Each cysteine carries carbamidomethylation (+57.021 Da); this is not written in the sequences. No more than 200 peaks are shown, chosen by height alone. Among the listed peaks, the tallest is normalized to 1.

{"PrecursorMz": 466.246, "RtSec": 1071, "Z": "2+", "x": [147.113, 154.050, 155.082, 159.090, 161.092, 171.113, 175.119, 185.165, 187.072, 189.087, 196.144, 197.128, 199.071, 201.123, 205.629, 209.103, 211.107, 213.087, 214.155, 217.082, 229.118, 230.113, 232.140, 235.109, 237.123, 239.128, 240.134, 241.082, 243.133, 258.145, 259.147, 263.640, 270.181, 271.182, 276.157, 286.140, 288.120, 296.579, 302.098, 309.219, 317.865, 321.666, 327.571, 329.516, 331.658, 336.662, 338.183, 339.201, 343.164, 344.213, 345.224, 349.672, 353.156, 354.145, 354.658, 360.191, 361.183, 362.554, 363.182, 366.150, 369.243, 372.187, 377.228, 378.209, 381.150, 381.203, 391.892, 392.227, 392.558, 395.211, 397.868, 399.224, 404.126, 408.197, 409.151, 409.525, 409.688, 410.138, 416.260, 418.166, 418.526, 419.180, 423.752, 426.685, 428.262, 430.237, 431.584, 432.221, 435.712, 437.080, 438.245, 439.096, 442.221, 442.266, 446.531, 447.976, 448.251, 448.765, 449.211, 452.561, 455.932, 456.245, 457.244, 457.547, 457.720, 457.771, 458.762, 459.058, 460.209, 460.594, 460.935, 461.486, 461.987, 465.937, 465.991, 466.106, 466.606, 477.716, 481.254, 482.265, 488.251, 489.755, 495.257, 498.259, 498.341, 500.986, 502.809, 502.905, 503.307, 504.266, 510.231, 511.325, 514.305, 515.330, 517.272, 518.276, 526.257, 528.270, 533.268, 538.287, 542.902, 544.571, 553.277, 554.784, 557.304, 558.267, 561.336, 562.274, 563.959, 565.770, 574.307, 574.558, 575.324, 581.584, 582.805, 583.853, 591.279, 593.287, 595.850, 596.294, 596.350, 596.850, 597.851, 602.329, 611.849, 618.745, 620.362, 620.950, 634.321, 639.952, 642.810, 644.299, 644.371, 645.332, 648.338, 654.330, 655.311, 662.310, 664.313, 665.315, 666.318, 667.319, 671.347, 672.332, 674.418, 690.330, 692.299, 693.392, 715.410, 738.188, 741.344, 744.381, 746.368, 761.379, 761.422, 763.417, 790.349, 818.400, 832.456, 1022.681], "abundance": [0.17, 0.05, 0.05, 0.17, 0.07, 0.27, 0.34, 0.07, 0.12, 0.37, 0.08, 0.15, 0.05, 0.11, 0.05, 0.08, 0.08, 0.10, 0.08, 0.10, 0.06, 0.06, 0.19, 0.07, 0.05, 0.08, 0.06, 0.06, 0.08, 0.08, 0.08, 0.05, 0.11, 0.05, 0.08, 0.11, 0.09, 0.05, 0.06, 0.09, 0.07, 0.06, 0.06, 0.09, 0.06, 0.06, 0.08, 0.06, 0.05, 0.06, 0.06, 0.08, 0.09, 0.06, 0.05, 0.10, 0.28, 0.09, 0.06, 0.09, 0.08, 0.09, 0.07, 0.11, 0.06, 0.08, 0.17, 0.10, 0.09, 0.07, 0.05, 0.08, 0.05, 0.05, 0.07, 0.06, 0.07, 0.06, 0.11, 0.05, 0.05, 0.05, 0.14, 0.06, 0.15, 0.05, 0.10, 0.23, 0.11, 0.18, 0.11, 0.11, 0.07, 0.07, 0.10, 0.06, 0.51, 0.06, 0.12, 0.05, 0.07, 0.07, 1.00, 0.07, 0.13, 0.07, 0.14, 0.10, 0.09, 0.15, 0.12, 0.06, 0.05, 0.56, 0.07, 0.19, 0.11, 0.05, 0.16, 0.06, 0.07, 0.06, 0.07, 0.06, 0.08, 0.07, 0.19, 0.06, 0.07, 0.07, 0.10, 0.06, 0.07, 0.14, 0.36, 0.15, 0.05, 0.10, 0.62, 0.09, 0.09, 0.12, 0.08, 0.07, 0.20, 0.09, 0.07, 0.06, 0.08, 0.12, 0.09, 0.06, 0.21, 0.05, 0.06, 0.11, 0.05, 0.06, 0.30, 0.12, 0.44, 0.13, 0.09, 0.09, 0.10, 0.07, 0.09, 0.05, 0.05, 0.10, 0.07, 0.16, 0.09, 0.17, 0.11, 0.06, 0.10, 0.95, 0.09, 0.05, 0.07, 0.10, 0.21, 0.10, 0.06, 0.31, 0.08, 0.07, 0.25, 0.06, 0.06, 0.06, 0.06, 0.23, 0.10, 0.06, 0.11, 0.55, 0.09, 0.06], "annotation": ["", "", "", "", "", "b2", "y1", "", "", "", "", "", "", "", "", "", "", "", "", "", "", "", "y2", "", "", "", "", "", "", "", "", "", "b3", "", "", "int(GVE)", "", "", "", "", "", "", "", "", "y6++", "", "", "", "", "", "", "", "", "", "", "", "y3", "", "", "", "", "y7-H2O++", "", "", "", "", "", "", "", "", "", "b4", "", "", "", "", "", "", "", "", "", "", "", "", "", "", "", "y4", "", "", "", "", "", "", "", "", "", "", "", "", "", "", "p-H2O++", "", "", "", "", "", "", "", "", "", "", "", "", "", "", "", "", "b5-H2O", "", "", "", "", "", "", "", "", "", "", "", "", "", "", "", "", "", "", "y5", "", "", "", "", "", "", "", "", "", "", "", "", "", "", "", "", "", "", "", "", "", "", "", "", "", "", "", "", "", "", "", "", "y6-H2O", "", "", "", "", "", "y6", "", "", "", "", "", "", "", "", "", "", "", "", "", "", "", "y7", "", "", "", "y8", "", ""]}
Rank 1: LGVETAEGR
Conf.: 0.99
Also possible: nothing close
Mods: none
Matched intensity: 23%
Bonds covered: 8 of 8
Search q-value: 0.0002
Protein: G-patch domain-containing protein (TGME49_214820, A0A125YSV9)
Residues: 183-191
Protein's organism: Toxoplasma gondii
Order taken from the database: none

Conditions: The sample was prepared from Toxoplasma gondii ME49. Recorded for this sample: extract: streptavidin enrichment of biotinylated proteins, in-gel tryptic digest. Protein cleavage by trypsin.